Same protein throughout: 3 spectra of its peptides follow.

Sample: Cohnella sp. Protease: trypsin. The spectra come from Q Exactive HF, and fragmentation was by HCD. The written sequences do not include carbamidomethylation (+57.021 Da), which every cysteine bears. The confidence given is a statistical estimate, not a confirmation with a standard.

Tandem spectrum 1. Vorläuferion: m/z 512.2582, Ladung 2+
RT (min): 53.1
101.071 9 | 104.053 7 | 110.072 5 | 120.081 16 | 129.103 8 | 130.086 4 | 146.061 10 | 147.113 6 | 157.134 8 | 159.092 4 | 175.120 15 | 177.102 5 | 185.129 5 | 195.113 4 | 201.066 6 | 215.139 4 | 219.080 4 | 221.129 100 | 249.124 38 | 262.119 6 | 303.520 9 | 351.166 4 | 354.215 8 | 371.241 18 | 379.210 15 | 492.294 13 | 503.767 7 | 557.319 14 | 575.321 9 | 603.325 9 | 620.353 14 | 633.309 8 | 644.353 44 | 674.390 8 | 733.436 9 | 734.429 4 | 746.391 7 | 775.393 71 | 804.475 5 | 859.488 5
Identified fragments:
175.120 y1 +R
371.241 y3 +PV
557.319 y4 +W
644.353 y5 +S
775.393 y6 +M
249.124 b2 +TF
354.215 y3-NH3
221.129 a2
219.080 int(MS)
104.053 imm. M
120.081 imm. F
159.092 imm. W
Call: TFMSWPVR (confidence 99%)

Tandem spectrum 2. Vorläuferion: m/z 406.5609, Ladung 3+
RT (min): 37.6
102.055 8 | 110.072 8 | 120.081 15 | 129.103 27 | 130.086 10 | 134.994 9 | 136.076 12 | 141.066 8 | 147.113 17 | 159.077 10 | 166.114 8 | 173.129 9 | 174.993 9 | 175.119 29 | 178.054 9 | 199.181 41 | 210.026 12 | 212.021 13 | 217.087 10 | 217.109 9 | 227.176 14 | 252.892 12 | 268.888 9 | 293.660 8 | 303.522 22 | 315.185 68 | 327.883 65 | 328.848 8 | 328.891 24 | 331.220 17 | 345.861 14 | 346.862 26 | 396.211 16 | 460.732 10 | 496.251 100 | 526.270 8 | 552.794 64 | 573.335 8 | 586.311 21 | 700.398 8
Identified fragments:
175.119 y1 +R
331.220 y2 +R
166.114 y2++
396.211 y6++
460.732 y7++ +E
496.251 y8++ +A
552.794 y9++ +L
227.176 b2 +IL
526.270 y4-NH3
199.181 a2
102.055 imm. E
120.081 imm. F
Call: ILAETFPDRR (confidence 99%)

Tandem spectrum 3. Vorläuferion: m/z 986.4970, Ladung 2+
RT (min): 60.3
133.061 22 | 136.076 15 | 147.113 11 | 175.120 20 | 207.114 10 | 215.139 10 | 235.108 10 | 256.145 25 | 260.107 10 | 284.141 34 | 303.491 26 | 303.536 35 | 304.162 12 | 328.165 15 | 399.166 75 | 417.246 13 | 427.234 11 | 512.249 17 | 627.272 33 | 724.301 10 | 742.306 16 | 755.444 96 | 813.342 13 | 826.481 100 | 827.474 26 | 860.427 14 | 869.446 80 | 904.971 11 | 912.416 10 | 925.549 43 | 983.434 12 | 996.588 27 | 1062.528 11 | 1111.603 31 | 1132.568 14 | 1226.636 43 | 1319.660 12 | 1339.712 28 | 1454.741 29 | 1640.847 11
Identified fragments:
175.120 y1 +R
304.162 y2 +E
417.246 y3 +L
755.444 y6 +PQI
826.481 y7 +A
925.549 y8 +V
996.588 y9 +A
1111.603 y10 +D
1226.636 y11 +D
1339.712 y12 +L
1454.741 y13 +D
1640.847 y14 +W
869.446 y15++ +P
904.971 y16++ +A
235.108 b2 +YA
207.114 a2
256.145 int(PW-CO)
284.141 int(PW)
399.166 int(PWD)
512.249 int(PWDL)
742.306 int(PWDLDD)
136.076 imm. Y
Call: YAPWDLDDAVAPQILER (confidence 99%)

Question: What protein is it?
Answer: Putative agmatine deiminase (aguA, A0ABT6TQ00, Cohnella hashimotonis).

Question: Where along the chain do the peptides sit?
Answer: TFMSWPVR (20-27), YAPWDLDDAVAPQILER (118-134), ILAETFPDRR (306-315).

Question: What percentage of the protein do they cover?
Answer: Coverage 10% (35/342 residues).